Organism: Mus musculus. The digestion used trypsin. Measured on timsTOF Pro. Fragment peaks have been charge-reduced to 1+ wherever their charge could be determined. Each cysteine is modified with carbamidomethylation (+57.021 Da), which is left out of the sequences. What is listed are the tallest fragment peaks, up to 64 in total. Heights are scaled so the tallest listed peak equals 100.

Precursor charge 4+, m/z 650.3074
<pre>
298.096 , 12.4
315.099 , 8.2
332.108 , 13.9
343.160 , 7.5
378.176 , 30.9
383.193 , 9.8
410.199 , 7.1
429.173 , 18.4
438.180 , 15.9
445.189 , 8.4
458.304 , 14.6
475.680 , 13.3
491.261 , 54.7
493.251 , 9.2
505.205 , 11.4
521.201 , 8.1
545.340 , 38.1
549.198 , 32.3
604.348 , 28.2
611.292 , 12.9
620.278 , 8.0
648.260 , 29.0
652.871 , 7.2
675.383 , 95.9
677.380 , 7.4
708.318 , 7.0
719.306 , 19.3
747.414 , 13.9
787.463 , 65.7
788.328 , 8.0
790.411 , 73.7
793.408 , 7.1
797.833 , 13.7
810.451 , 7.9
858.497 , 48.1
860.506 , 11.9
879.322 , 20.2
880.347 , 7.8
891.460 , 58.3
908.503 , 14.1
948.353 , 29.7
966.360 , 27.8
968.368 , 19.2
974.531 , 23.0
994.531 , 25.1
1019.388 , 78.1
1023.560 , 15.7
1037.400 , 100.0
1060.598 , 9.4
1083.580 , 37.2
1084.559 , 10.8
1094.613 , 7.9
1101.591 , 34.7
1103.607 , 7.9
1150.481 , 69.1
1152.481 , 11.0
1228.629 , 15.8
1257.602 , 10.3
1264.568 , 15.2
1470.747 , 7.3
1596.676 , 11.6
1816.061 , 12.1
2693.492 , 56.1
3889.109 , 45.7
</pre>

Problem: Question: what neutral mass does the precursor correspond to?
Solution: Multiplying (m/z − 1.00728) by 4 gives a neutral mass of 2597.200 Da.

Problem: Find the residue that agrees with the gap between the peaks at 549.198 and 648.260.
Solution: Delta = 99.062; match: valine (V) (residue mass 99.068).

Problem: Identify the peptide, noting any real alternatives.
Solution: NHCHVACSALITDDLTDAILCAK 0.99

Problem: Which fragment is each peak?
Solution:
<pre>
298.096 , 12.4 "internal-HC"
315.099 , 8.2 "?"
332.108 , 13.9 "internal-TDD"
343.160 , 7.5 "?"
378.176 , 30.9 "y3"
383.193 , 9.8 "?"
410.199 , 7.1 "?"
429.173 , 18.4 "?"
438.180 , 15.9 "?"
445.189 , 8.4 "internal-ITDD"
458.304 , 14.6 "?"
475.680 , 13.3 "?"
491.261 , 54.7 "y4"
493.251 , 9.2 "?"
505.205 , 11.4 "?"
521.201 , 8.1 "a4"
545.340 , 38.1 "?"
549.198 , 32.3 "b4"
604.348 , 28.2 "y5"
611.292 , 12.9 "?"
620.278 , 8.0 "?"
648.260 , 29.0 "b5"
652.871 , 7.2 "?"
675.383 , 95.9 "y6"
677.380 , 7.4 "?"
708.318 , 7.0 "?"
719.306 , 19.3 "b6"
747.414 , 13.9 "?"
787.463 , 65.7 "?"
788.328 , 8.0 "?"
790.411 , 73.7 "y7"
793.408 , 7.1 "?"
797.833 , 13.7 "b14++"
810.451 , 7.9 "?"
858.497 , 48.1 "?"
860.506 , 11.9 "?"
879.322 , 20.2 "b7"
880.347 , 7.8 "?"
891.460 , 58.3 "y8"
908.503 , 14.1 "?"
948.353 , 29.7 "b8-H2O"
966.360 , 27.8 "b8"
968.368 , 19.2 "?"
974.531 , 23.0 "?"
994.531 , 25.1 "?"
1019.388 , 78.1 "b9-H2O"
1023.560 , 15.7 "?"
1037.400 , 100.0 "b9"
1060.598 , 9.4 "?"
1083.580 , 37.2 "?"
1084.559 , 10.8 "?"
1094.613 , 7.9 "?"
1101.591 , 34.7 "?"
1103.607 , 7.9 "?"
1150.481 , 69.1 "b10"
1152.481 , 11.0 "?"
1228.629 , 15.8 "?"
1257.602 , 10.3 "?"
1264.568 , 15.2 "?"
1470.747 , 7.3 "?"
1596.676 , 11.6 "?"
1816.061 , 12.1 "?"
2693.492 , 56.1 "?"
3889.109 , 45.7 "?"
</pre>

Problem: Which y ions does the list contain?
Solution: y3, y4, y5, y6, y7 and y8.

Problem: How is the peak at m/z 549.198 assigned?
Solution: It is b4 at m/z 549.198: the first 4 residues (NHCH), charge 1+.